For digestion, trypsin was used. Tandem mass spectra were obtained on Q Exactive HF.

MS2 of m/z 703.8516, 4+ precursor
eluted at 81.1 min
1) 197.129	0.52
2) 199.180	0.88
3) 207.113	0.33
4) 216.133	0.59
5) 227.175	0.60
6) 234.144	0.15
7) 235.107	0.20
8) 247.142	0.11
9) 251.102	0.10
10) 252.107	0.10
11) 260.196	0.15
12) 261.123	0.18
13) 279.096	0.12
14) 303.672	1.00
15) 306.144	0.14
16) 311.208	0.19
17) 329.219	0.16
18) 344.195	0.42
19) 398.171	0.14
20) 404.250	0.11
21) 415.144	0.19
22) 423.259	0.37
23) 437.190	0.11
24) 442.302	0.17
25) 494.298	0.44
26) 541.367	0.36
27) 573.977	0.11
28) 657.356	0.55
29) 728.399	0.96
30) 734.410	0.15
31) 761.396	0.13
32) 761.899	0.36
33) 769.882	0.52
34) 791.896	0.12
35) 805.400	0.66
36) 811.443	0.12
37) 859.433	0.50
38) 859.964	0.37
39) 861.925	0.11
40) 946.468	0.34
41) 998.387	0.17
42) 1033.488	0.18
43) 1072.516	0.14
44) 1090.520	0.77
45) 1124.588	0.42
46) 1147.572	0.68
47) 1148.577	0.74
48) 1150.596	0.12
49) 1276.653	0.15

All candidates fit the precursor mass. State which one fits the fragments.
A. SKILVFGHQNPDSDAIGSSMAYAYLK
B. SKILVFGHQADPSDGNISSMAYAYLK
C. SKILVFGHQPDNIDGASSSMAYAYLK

A
The b and y ions that match come to 15 for A, 12 for B and 12 for C.

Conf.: high, 99%
Interpreted peaks: {"199.18": "int(IL-CO)", "207.11": "int(AY-CO)", "216.13": "b2+", "227.18": "int(IL)", "235.11": "int(AY)", "247.14": "int(VF)", "260.20": "y2+", "306.14": "int(AYA)", "311.21": "b3-H2O+", "329.22": "b3+", "398.17": "int(YAY)", "415.14": "int(PDSD)", "423.26": "y3+", "437.19": "int(GHQN)", "442.30": "b4+", "494.30": "y4+", "541.37": "b5+", "657.36": "y5+", "728.40": "y6+", "769.88": "b14++", "805.40": "b15++", "859.43": "y7+", "946.47": "y8+", "1033.49": "y9+", "1072.52": "y10-H2O+", "1090.52": "y10+"}